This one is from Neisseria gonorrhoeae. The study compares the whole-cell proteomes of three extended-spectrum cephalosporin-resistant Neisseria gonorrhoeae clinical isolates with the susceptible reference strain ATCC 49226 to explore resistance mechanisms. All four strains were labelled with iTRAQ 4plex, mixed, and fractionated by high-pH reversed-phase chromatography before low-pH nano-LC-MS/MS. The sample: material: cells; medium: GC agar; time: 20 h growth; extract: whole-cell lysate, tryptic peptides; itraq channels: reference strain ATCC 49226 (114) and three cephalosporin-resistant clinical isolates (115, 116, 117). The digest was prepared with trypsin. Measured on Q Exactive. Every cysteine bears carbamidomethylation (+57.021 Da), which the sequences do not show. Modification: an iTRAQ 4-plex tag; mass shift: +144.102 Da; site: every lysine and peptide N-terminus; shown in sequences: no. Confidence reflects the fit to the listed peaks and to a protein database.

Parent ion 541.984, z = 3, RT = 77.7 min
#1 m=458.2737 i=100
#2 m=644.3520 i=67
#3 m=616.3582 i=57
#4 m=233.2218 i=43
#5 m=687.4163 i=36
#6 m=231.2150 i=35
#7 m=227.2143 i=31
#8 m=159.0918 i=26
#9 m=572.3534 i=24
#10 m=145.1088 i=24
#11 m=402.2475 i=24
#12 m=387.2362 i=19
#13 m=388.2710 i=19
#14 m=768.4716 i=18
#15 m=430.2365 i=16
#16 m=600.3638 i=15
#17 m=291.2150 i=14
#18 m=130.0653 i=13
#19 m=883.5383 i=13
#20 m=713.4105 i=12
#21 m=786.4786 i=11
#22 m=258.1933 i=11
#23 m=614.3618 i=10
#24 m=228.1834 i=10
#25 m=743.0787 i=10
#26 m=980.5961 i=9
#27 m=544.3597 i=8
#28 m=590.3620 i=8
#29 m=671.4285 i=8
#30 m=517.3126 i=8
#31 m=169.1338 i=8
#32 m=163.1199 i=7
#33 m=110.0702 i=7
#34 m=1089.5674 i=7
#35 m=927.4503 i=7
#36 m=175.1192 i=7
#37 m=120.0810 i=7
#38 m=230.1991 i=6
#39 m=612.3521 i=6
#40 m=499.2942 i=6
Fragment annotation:
388.2710 → y2
517.3126 → y3
687.4163 → y5
786.4786 → y6
883.5383 → y7
980.5961 → y8
258.1933 → b1
387.2362 → b2
458.2737 → b3
644.3520 → b4
499.2942 → y3-H2O
768.4716 → y6-H2O
230.1991 → a1
616.3582 → a4
402.2475 → internal EK
572.3534 → internal GLEK
159.0918 → Imm-W
145.1088 → whole tag
Rank 1: LEAWPPVGLEKP
Estimated probability: 99%
Other candidates: none close
Chemical formula: C72[13C]6H122N16[15N]2O19 | Intensity explained: 62% | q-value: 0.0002 | Residues whose order the peaks leave open: G8-L9, K11-P12